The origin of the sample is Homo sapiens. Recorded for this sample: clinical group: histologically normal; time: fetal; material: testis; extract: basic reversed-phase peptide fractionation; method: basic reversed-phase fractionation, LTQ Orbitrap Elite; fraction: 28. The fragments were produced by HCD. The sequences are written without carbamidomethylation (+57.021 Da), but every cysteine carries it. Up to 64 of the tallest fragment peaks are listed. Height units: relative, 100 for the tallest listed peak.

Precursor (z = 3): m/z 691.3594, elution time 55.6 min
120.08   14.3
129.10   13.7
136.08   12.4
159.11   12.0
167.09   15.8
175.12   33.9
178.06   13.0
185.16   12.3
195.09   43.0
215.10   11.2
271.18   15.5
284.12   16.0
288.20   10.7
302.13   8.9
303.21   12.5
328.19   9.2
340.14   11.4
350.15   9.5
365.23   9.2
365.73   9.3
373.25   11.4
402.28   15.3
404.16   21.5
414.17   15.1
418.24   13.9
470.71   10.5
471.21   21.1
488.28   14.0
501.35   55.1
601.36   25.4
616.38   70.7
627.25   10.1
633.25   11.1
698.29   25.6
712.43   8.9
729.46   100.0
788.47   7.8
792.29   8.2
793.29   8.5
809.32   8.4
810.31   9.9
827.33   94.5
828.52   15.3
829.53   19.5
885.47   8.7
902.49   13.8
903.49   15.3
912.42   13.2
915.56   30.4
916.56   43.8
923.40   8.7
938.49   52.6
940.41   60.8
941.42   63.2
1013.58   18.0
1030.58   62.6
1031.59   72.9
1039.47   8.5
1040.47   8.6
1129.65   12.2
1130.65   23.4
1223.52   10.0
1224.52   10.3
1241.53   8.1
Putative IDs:
1. [Acetyl]-HYTEGAELVDSVLDVVRK [0.99]
PTMs: acetylation on the N-terminus; Mass error: -1.1 ppm; Bonds covered: 9 of 17; Order not fixed by the main ion series: H1-L8, R17-K18
Assigned peaks:
ion	m/z
y2	303.21
y3	402.28
y4	501.35
y5	616.38
y6	729.46
y6^2+	365.23
y7	828.52
y8	915.56
y9	1030.58
y10	1129.65
y1-H2O	129.10
y6-NH3	712.43
int. VDS-H2O	284.12
int. VDS	302.13
int. LVD	328.19
imm(Y)	136.08
y9 iso1	1031.59